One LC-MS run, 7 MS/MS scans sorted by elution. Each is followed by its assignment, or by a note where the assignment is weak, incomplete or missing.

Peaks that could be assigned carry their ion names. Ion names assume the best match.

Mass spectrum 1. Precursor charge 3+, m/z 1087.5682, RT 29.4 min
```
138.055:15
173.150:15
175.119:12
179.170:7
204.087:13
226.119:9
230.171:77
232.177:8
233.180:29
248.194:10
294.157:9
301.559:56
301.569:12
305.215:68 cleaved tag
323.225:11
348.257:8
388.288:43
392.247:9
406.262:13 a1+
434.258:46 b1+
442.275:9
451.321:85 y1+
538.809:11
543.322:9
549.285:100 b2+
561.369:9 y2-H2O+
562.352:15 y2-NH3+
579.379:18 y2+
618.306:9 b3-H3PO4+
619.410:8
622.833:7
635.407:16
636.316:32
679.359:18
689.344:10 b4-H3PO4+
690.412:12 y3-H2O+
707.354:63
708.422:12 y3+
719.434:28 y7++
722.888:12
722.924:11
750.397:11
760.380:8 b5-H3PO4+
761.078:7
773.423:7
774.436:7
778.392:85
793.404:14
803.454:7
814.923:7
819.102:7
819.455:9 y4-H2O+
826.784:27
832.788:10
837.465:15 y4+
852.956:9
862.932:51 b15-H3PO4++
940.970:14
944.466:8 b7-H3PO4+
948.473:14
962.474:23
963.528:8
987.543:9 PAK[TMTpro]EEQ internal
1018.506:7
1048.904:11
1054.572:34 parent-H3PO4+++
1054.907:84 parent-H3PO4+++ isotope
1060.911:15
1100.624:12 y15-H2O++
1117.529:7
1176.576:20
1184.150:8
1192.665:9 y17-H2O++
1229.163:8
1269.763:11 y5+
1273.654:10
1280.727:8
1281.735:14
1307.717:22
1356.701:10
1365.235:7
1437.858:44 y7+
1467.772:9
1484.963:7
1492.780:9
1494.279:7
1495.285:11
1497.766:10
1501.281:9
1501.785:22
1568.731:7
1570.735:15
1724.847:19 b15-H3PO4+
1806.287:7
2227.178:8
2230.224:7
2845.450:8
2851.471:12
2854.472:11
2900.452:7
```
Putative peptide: [TMTpro]-EN[Deamidated]S[Phospho]AAPSPGRPQSASPAK[TMTpro]EEQK[TMTpro] picked at isotope +1
Confidence: probable, 90%
Source protein: Paralemmin-1 (Palm, Q9Z0P4); Species: Mus musculus

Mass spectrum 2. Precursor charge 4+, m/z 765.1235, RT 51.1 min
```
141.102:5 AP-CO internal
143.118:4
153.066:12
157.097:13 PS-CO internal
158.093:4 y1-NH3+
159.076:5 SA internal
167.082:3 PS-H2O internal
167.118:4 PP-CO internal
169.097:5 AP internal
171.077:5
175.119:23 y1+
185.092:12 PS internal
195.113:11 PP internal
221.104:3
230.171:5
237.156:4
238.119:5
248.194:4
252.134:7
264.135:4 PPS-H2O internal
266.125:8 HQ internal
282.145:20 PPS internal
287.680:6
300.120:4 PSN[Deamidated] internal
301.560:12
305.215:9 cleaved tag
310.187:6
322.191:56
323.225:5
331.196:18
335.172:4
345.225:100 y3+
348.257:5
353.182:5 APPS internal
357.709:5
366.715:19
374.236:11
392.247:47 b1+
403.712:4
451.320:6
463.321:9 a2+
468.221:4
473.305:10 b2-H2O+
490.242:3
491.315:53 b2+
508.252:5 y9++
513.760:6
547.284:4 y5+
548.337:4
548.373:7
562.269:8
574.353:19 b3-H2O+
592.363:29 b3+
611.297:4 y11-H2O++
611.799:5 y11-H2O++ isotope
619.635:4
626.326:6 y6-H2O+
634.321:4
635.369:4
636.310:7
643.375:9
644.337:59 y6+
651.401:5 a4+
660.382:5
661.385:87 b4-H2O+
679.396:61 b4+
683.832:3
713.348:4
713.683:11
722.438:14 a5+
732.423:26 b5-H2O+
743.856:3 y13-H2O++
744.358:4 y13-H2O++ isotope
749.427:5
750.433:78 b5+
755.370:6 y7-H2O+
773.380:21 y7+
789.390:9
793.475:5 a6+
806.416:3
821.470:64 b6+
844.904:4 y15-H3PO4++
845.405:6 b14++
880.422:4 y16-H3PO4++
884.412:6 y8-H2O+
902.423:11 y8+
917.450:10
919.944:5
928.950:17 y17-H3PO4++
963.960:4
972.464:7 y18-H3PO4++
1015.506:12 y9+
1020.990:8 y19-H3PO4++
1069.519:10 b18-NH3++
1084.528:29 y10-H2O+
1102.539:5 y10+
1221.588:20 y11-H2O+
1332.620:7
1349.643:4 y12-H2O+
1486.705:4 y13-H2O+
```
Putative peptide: [TMTpro]-SVTSAAPPSPAT[Phospho]THQHSLEEPSN[Deamidated]GIR picked at isotope +1
Confidence: probable, 90%
Source protein: A-kinase anchor protein 5 (Akap5, D3YVF0); Species: Mus musculus

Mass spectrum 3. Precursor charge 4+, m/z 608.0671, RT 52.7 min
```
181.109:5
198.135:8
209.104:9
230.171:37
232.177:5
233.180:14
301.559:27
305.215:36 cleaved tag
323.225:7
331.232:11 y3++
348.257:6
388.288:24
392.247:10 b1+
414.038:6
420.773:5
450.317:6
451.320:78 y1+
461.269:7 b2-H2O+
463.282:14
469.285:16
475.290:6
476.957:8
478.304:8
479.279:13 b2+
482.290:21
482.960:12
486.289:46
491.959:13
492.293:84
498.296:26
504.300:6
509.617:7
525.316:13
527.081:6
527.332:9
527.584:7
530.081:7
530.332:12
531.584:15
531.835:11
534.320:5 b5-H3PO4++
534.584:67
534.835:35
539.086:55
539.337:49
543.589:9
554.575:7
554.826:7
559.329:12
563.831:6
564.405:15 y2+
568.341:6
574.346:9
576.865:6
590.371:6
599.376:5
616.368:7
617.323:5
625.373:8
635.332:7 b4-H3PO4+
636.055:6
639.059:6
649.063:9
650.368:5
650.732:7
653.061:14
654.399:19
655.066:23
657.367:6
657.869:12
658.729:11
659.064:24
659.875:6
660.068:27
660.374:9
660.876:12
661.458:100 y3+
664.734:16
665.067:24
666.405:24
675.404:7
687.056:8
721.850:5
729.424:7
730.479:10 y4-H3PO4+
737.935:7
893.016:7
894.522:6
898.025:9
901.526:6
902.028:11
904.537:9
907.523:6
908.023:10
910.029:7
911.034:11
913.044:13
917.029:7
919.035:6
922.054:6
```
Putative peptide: [TMTpro]-SSSS[Phospho]K[TMTpro]LS[Phospho]RS[Phospho]PLK[TMTpro]
Confidence: uncertain, 50%
Close rivals: [TMTpro]-SSS[Phospho]SK[TMTpro]LS[Phospho]RS[Phospho]PLK[TMTpro] - uncertain, 45%
Positional isomers that this scan does not fully resolve.

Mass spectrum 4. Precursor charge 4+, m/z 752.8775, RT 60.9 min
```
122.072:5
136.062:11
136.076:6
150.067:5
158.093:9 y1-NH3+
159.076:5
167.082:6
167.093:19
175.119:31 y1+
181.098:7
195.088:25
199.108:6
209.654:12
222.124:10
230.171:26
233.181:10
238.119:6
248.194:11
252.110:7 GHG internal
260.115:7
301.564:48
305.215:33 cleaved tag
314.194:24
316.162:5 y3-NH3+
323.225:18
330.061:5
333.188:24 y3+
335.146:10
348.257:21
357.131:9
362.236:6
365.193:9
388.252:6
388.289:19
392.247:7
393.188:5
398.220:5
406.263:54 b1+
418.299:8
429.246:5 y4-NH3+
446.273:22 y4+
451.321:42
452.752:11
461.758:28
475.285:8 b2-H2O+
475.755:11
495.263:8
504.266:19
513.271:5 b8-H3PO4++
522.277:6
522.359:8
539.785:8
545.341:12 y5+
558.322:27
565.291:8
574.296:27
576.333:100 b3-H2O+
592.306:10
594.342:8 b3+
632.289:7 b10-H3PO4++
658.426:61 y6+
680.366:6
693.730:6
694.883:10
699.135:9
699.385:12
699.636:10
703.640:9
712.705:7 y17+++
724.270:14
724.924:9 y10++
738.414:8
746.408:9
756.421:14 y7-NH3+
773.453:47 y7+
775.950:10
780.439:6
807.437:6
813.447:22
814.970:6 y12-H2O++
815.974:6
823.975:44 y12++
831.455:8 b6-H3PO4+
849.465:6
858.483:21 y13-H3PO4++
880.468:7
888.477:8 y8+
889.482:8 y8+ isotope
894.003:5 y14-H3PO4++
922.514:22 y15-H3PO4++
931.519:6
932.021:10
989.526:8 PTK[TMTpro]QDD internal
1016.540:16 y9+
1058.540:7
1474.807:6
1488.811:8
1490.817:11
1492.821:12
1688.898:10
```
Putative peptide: [TMTpro]-TSTPT[Phospho]GHGAS[Phospho]PTK[TMTpro]QDDLVISAR picked at isotope +1
Confidence: uncertain, 60%
Close rivals: [TMTpro]-TST[Phospho]PTGHGAS[Phospho]PTK[TMTpro]QDDLVISAR picked at isotope +1 - outside chance, 25%; [TMTpro]-TS[Phospho]TPTGHGAS[Phospho]PTK[TMTpro]QDDLVISAR picked at isotope +1 - outside chance, 5%
Positional isomers that this scan does not fully resolve.
Source protein: Diacylglycerol lipase-alpha (Dagla, Q6WQJ1); Species: Mus musculus

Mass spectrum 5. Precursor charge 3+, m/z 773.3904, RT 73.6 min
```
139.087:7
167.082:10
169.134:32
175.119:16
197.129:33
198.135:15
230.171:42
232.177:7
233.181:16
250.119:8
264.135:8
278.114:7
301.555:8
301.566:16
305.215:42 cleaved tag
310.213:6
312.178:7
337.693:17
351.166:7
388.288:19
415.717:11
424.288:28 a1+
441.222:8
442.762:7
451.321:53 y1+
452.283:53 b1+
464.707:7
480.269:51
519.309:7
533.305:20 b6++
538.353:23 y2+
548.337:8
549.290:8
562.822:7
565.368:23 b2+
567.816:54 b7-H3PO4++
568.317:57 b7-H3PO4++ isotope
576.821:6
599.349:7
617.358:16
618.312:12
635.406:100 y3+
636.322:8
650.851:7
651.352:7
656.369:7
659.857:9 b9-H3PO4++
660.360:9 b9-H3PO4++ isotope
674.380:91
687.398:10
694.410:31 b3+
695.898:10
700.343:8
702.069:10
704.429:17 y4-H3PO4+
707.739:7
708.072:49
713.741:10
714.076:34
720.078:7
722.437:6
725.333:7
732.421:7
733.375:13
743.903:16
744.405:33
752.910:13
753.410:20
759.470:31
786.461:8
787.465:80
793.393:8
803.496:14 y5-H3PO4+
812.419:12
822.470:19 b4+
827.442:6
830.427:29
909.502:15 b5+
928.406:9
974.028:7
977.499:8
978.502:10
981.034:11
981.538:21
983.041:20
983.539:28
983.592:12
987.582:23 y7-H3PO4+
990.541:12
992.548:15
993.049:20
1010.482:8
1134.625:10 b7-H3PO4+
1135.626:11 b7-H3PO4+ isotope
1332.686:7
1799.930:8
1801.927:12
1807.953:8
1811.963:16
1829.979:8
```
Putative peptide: [TMTpro]-FLEQSRS[Phospho]PSVS[Phospho]PSK[TMTpro] picked at isotope +1
Confidence: probable, 95%
Source protein: Syndetin (Vps50, Q8CI71); Species: Mus musculus

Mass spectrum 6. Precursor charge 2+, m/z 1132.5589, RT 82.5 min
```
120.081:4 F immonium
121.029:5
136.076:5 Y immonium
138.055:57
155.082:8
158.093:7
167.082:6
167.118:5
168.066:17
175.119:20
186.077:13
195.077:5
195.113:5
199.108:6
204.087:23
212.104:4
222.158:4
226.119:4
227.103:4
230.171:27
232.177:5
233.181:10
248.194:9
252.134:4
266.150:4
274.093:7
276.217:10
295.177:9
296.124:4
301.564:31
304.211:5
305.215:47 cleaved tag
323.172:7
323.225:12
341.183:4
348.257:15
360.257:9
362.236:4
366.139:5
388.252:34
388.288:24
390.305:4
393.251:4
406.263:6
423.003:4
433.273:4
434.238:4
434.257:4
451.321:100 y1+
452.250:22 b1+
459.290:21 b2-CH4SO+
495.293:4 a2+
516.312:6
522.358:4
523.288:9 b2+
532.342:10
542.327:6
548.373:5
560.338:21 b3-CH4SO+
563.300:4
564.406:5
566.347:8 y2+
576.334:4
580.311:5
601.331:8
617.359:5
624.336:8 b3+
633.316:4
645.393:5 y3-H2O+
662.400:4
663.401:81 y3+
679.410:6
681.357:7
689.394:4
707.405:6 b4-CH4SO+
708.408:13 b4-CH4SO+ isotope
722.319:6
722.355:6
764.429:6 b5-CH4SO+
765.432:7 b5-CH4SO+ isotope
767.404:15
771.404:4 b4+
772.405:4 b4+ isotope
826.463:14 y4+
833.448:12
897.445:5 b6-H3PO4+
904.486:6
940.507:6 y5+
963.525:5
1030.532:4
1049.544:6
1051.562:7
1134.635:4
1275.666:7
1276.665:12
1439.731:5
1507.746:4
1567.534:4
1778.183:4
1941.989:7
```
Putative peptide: [TMTpro]-M[Oxidation]ATFGS[Phospho]AGSINYPDK[TMTpro] picked at isotope +1
Confidence: favoured, 80%
Close rivals: [TMTpro]-M[Oxidation]ATFGSAGS[Phospho]INYPDK[TMTpro] picked at isotope +1 - outside chance, 20%
Positional isomers that this scan does not fully resolve.
Source protein: SLIT-ROBO Rho GTPase-activating protein 3 (Srgap3, Q812A2); Species: Mus musculus

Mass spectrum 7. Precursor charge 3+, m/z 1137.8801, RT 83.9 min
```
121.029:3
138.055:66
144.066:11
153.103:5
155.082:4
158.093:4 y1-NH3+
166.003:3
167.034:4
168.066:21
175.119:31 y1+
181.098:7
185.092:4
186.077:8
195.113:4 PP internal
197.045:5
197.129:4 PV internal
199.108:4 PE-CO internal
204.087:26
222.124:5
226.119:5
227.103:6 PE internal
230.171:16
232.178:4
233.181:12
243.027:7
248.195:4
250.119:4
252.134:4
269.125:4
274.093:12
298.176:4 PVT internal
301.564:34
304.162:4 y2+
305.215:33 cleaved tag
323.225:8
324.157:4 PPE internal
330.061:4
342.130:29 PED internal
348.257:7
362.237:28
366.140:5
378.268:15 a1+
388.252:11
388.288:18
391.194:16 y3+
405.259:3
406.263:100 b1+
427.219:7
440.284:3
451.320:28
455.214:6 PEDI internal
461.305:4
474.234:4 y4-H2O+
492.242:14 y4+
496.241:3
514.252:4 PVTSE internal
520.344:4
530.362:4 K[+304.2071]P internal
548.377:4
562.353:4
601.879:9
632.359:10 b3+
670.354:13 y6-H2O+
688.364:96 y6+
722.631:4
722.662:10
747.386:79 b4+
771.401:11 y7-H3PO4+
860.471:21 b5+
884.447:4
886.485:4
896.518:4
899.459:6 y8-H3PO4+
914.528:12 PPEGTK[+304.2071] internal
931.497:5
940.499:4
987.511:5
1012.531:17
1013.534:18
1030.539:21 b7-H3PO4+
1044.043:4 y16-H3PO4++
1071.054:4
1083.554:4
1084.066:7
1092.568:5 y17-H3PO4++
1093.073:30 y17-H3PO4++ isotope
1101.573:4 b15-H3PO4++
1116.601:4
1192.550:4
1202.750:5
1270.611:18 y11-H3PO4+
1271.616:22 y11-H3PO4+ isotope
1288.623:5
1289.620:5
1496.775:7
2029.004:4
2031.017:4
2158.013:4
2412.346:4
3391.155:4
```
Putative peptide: [+304.2071]-TPEDIST[+79.9663]PPEGTK[+304.2071]PC[+58.0055]LQT[+79.9663]PVTSER picked at isotope +2
Confidence: favoured, 70%
Close rivals: [+304.2071]-TPEDIS[+79.9663]TPPEGTK[+304.2071]PC[+58.0055]LQT[+79.9663]PVTSER picked at isotope +2 - outside chance, 20%
Positional isomers that this scan does not fully resolve.
Source protein: Ankyrin-2 (Ank2, Q8C8R3); Species: Mus musculus

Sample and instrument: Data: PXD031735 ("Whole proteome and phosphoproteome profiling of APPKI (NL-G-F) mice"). This sample is of Mus musculus origin. Experimental condition: material: brain. Protease used: trypsin. Instrument = Q Exactive HF; fragmentation = HCD.